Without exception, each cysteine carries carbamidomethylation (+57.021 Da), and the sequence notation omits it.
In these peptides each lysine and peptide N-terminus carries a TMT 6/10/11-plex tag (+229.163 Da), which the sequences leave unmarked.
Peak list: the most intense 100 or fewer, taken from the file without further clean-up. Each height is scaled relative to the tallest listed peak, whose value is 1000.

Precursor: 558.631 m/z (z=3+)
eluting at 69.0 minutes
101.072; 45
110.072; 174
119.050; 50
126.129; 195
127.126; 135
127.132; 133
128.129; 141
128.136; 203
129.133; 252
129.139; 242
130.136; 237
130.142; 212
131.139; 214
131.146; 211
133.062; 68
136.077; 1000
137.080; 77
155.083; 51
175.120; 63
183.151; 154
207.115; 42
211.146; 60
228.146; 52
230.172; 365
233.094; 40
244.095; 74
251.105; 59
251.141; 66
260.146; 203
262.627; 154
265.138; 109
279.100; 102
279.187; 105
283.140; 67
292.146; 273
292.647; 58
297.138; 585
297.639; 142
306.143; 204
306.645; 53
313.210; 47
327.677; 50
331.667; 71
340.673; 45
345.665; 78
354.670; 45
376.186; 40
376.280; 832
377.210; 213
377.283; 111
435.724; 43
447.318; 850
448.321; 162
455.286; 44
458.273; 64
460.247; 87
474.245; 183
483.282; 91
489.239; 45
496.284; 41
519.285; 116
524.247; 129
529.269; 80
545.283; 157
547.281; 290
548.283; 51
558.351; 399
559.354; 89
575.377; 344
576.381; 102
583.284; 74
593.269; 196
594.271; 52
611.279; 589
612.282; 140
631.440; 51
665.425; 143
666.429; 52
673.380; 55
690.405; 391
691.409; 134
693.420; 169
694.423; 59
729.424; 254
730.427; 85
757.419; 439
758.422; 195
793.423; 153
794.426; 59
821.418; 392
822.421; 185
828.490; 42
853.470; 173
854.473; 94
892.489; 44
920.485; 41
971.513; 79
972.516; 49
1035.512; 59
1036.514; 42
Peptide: M[+15.9949]M[+15.9949]SPLYDQAK
ID confidence: 99%
Other contenders: -
Formula: C67[13C]8H122N14[15N]2O22S2; Matched intensity: 67%; Protein match: Cysteine desulfurase IscS (iscS, B8FQR1); Neutral mass: 1672.871 Da
Marked peaks:
101.072	imm Q
126.129	reporter ion
127.126	reporter ion
127.132	reporter ion
128.129	reporter ion
128.136	reporter ion
129.133	reporter ion
129.139	reporter ion
130.136	reporter ion
130.142	reporter ion
131.139	reporter ion
131.146	reporter ion
136.077	imm Y
137.080	imm Y isotope
183.151	internal-PL-CO
211.146	internal-PL
230.172	whole tag
244.095	internal-DQ
251.105	internal-YD-CO
279.100	internal-YD
376.280	y1
377.210	b1
377.283	y1 isotope
447.318	y2
448.321	y2 isotope
460.247	b2-CH4SO
489.239	internal-PLYD
524.247	b2
547.281	b3-CH4SO
548.283	b3-CH4SO isotope
575.377	y3
576.381	y3 isotope
583.284	a3
593.269	b3-H2O
594.271	b3-H2O isotope
611.279	b3
612.282	b3 isotope
673.380	y4-NH3
690.405	y4
691.409	y4 isotope
757.419	b5-CH4SO
758.422	b5-CH4SO isotope
793.423	a5
794.426	a5 isotope
821.418	b5
822.421	b5 isotope
853.470	y5
854.473	y5 isotope
920.485	b6-CH4SO
1035.512	b7-CH4SO
1036.514	b7-CH4SO isotope

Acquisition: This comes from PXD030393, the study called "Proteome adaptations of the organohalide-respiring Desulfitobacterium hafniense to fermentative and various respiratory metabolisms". Taxonomy: Desulfitobacterium hafniense DCB-2. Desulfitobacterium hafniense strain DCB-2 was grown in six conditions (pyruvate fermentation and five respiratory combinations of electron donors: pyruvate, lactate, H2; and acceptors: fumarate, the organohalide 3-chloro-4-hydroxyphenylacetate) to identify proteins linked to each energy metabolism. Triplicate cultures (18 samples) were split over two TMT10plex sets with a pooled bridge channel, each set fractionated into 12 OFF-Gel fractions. Experimental condition: strain: DCB-2; material: cells; extract: OFF-Gel peptide fraction; fraction: 05. Proteolysis: trypsin. Fragmentation was carried out by HCD, with Orbitrap Fusion Lumos as the instrument.